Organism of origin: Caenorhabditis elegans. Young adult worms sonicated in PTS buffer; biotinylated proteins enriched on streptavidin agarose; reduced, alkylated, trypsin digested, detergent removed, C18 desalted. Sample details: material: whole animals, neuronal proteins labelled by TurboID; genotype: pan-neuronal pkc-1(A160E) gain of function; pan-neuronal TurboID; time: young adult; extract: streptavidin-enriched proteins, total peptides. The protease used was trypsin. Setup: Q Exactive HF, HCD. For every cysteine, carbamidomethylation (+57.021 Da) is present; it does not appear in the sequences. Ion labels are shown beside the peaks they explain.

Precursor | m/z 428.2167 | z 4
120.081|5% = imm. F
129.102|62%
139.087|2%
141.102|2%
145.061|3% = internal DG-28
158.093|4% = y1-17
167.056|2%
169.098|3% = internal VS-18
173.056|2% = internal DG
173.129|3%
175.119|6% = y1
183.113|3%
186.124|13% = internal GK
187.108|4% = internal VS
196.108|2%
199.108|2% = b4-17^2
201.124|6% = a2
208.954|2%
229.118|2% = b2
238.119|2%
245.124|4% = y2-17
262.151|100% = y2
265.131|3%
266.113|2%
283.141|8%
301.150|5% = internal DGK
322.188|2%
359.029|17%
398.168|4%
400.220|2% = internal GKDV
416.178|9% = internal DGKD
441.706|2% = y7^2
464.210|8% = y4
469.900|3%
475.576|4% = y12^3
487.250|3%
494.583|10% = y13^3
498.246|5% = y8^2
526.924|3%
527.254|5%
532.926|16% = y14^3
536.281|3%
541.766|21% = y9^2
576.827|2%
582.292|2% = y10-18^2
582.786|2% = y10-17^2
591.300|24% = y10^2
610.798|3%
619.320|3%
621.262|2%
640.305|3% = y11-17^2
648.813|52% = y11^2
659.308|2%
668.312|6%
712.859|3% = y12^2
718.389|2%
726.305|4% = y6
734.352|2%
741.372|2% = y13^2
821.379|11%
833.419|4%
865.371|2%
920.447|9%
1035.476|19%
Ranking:
  IDGKDVSIRFDSDSR, probability 0.99
Elemental formula: C71H116N22O27 | Calculated monoisotopic mass: 1708.8380 Da | Share of listed intensity explained: 62% | Backbone bonds with an ion: 12 of 14 | Protein match: Methylcrotonoyl-CoA carboxylase subunit alpha, mitochondrial (mccc-1, O45430) | Location: 513-527 | Observed mass: 1708.838 Da